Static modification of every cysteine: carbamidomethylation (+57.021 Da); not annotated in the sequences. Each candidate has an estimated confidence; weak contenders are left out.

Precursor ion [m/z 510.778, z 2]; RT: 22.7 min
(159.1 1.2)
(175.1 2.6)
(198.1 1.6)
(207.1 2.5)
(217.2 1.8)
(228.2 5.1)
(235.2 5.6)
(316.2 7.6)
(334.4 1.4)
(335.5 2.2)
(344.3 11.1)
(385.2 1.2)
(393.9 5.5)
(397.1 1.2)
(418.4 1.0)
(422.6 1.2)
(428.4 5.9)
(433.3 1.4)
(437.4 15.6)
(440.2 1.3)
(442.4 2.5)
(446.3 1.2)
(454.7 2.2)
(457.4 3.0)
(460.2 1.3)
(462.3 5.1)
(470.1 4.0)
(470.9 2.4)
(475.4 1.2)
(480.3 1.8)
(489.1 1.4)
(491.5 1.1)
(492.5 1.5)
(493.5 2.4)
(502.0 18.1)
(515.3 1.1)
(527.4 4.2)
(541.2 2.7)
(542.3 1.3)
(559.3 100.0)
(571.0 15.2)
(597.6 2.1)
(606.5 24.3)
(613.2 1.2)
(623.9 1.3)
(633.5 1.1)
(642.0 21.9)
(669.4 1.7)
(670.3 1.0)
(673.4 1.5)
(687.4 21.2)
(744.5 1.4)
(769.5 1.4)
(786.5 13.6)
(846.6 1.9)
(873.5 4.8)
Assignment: FSVKPGTER
Conf.: firm
Modified residues: none | Chemical formula: C45H73N13O14 | Theoretical neutral mass: 1019.5400 Da | Matched intensity: 61% | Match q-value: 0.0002 | Residues the ladder does not order: P5-E8
Fragment matches: 559.3: y5, 687.4: y6, 502.0: parent-H2O²⁺, 437.4: y8²⁺, 786.5: y7, 344.3: y6²⁺, 316.2: b3-H2O, 428.4: y8-H2O²⁺, 235.2: b2, 393.9: y7²⁺, 873.5: y8, 175.1: y1, 207.1: a2

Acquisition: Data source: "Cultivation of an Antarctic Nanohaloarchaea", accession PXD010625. Conditions of this sample: run type: fraction series; organism: Candidatus Nanohaloarchaeum antarcticus with Halorubrum lacusprofundi (enrichment co-culture); material: cells (whole cell protein extract); extract: SDS-PAGE gel slice, in-gel trypsin digest; fraction: gel slice 95-175 kDa. Digestion protease: trypsin. Acquisition instrument: Orbitrap Fusion Lumos. Fragment tolerance: 0.5 m/z.